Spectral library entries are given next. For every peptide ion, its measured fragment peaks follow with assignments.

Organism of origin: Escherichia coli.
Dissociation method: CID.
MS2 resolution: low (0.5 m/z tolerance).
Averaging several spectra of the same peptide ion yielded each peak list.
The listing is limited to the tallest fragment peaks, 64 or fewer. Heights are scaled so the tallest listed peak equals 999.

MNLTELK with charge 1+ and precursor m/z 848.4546
260.3 = 97 <y2>
294.2 = 100
311.1 = 198
326.1 = 104
344.2 = 146
359.2 = 200 <b3>
371.2 = 275 <y3-H2O>
389.4 = 134
423.1 = 96
425.2 = 184
440.1 = 126
441.2 = 94
442.1 = 166
443.1 = 139
458.1 = 170
460.2 = 109 <b4>
472.2 = 102
478.2 = 94
490.3 = 370 <y4>
491.3 = 121 <y4 isotope>
496.3 = 110
508.2 = 126
526.2 = 186
527.3 = 95
528.2 = 91
535.4 = 106
536.3 = 368
543.3 = 112
544.2 = 95
553.2 = 352
554.1 = 593
555.1 = 151
571.2 = 874 <b5-H2O>
572.2 = 425 <b5-H2O isotope>
573.2 = 115
583.3 = 93
589.3 = 451 <b5>
590.3 = 127 <b5 isotope>
603.4 = 351 <y5>
604.5 = 131 <y5 isotope>
609.1 = 97
639.1 = 189
640.2 = 110
649.2 = 118
657.4 = 217
658.2 = 112
666.6 = 152
667.2 = 532
668.2 = 147
674.2 = 151
684.2 = 616
685.3 = 624 <b6-NH3>
686.2 = 179 <b6-NH3 isotope>
701.9 = 222
702.3 = 554 <b6>
703.4 = 213 <b6 isotope>
717.5 = 116 <y6>
804.5 = 96
812.4 = 122
813.5 = 192
829.4 = 188
830.4 = 999 <precursor-H2O>
831.5 = 726
832.5 = 249
Assignment confidence: high